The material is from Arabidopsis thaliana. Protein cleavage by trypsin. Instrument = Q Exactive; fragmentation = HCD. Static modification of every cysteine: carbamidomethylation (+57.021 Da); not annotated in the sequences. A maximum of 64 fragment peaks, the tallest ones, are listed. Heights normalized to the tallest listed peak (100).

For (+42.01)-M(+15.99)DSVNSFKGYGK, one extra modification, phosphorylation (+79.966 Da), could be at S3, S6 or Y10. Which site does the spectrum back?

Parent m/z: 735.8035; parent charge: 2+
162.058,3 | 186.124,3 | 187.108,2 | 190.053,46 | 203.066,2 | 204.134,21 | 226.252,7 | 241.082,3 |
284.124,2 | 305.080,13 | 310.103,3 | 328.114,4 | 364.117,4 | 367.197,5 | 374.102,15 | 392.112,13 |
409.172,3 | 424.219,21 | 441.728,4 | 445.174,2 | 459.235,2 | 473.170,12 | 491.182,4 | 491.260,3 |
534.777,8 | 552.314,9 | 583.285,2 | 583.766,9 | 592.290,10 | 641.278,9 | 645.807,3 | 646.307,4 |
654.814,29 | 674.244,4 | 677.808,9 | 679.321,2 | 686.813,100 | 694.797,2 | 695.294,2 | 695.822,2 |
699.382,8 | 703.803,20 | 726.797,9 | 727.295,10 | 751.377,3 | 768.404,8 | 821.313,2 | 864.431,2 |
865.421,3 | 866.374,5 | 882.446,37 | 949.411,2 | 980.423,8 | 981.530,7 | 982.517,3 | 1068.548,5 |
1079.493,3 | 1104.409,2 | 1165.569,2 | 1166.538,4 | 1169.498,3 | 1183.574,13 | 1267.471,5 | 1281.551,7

Judged by b3 at 392.112, y7 at 866.374 and y8 at 980.423, the fit is to S6 and not to S3. ion(s): y4 at 424.219, y5 at 552.314 and y6 at 699.382 | fits: S6 | does not fit: Y10. Answer: S6 ((+42.01)-M(+15.99)DSVNS(+79.97)FKGYGK).

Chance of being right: 99%
Fragment annotation:
| m/z | ion |
|---|---|
| 162.058 | a1 |
| 186.124 | y2-H2O |
| 187.108 | y2-NH3 |
| 190.053 | b1 |
| 203.066 | int. DS |
| 204.134 | y2 |
| 241.082 | b2-CH4SO |
| 305.080 | b2 |
| 328.114 | b3-CH4SO |
| 364.117 | a3 |
| 367.197 | y3 |
| 374.102 | b3-H2O |
| 392.112 | b3 |
| 424.219 | y4 |
| 441.728 | y8-H3PO4(2+) |
| 473.170 | b4-H2O |
| 491.182 | b4 |
| 491.260 | y9-H3PO4(2+) |
| 534.777 | y10-H3PO4(2+) |
| 552.314 | y5 |
| 583.766 | y10(2+) |
| 592.290 | y11-H3PO4(2+) |
| 641.278 | y11(2+) |
| 674.244 | b6-H3PO4 |
| 686.813 | precursor-H3PO4(2+) |
| 699.382 | y6 |
| 703.803 | precursor-CH4SO(2+) |
| 726.797 | precursor-H2O(2+) |
| 727.295 | precursor-NH3(2+) |
| 768.404 | y7-H3PO4 |
| 821.313 | b7-H3PO4 |
| 866.374 | y7 |
| 882.446 | y8-H3PO4 |
| 949.411 | b8-H3PO4 |
| 980.423 | y8 |
| 1068.548 | y10-H3PO4 |
| 1079.493 | y9 |
| 1104.409 | b9 |
| 1169.498 | b10-H3PO4 |
| 1183.574 | y11-H3PO4 |
| 1267.471 | b10 |
| 1281.551 | y11 |